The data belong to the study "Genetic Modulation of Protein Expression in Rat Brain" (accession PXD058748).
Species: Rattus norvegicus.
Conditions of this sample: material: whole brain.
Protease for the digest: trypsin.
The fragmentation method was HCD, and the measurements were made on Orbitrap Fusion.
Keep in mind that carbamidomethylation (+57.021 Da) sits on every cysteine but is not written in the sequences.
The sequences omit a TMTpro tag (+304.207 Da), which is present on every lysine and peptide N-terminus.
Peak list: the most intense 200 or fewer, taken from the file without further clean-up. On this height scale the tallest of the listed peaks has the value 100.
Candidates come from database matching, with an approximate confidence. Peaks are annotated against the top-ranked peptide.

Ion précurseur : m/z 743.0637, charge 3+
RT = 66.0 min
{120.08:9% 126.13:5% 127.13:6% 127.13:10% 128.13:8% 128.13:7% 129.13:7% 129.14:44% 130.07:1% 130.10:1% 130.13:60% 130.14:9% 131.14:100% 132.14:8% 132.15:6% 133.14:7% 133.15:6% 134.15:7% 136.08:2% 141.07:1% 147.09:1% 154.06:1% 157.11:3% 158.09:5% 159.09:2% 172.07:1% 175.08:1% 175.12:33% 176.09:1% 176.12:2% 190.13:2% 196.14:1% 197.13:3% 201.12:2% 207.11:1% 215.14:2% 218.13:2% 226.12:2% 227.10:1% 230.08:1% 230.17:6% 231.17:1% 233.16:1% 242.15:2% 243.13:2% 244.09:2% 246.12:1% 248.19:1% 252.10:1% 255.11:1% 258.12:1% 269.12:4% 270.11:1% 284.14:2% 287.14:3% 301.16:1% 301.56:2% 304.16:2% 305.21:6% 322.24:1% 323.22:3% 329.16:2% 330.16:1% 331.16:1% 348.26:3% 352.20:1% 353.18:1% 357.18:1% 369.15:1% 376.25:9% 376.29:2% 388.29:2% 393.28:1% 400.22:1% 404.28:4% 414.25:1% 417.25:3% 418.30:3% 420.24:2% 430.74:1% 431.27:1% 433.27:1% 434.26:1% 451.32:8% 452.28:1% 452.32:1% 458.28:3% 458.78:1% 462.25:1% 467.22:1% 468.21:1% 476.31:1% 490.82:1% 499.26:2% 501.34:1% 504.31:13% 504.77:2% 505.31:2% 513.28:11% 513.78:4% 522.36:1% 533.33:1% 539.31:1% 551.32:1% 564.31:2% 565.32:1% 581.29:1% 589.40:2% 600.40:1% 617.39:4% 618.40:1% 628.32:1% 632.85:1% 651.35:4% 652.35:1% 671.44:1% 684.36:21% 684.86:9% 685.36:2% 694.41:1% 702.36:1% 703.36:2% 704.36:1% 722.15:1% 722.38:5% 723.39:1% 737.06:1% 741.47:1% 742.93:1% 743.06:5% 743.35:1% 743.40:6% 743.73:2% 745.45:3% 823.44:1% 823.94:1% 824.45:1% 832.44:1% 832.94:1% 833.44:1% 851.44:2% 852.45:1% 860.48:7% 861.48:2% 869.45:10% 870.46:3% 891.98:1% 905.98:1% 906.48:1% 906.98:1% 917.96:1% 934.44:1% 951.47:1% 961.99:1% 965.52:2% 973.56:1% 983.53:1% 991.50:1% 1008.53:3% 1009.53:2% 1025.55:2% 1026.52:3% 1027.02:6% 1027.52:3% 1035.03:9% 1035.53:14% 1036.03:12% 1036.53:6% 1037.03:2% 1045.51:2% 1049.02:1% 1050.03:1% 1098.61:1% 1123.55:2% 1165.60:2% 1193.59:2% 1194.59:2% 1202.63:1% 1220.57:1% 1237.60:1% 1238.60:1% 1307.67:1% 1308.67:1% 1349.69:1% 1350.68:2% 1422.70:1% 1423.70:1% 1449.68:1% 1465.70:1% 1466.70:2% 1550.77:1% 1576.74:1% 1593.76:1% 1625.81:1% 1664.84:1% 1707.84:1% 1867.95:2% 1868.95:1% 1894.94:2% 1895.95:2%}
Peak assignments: 175.12 y1 +R, 304.16 y2 +E, 417.25 y3 +I, 564.31 y4 +F, 651.35 y5 +S, 722.38 y6 +A, 869.45 y7 +F, 1025.55 y8 +R, 513.28 y8²⁺, 684.36 y11²⁺ +LND, 376.25 b1 +A, 504.31 b2 +Q, 617.39 b3 +L, 745.45 b4 +Q, 860.48 b5 +D, 973.56 b6 +L, 1202.63 b8 +ND, 832.44 b12²⁺, 905.98 b13²⁺ +F, 157.11 y1-H2O, 158.09 y1-NH3, 287.14 y2-NH3, 400.22 y3-NH3, 353.18 y6-NH3²⁺, 851.44 y7-H2O, 1008.53 y8-NH3, 504.77 y8-NH3²⁺, 1123.55 y9-NH3, 1237.60 y10-NH3, 1349.69 y11-H2O, 1350.68 y11-NH3, 1465.70 y12-NH3, 1593.76 y13-NH3, 917.96 y15-NH3²⁺, 823.44 b12-H2O²⁺, 348.26 a1, 476.31 a2, 589.40 a3, 737.06 prec-H2O³⁺, 743.06 prec³⁺, 215.14 internal IE-CO, 230.08 internal ND, 242.15 internal QL, 243.13 internal IE, 244.09 internal QD, 357.18 internal LQD, 462.25 internal RFAS, 499.26 internal LNDR, 120.08 F immonium, 305.21 whole tag, 126.13 reporter, 127.13 reporter, 127.13 reporter, 128.13 reporter, 128.13 reporter, 129.13 reporter, 129.14 reporter, 130.13 reporter, 130.14 reporter, 131.14 reporter, 132.14 reporter, 132.15 reporter, 133.14 reporter, 133.15 reporter, 134.15 reporter, 176.12 y1 13C, 505.31 b2 13C, 513.78 y8²⁺ 13C, 565.32 y4 13C, 618.40 b3 13C, 652.35 y5 13C, 684.86 y11²⁺ 13C, 685.36 y11²⁺ 13C2, 723.39 y6 13C, 743.40 prec³⁺ 13C, 743.73 prec³⁺ 13C2, 823.94 b12-H2O²⁺ 13C, 832.94 b12²⁺ 13C, 833.44 b12²⁺ 13C2, 852.45 y7-H2O 13C, 861.48 b5 13C, 870.46 y7 13C, 906.48 b13²⁺ 13C, 906.98 b13²⁺ 13C2, 1009.53 y8-NH3 13C, 1238.60 y10-NH3 13C, 1466.70 y12-NH3 13C
Candidates: {"AQLQDLNDRFASFIER": 0.99}
Calculated mass: 2226.1718 Da
Intensity explained: 72%
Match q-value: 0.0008
Source protein: Neurofilament light polypeptide (Nefl, P19527)
Protein positions: 92-107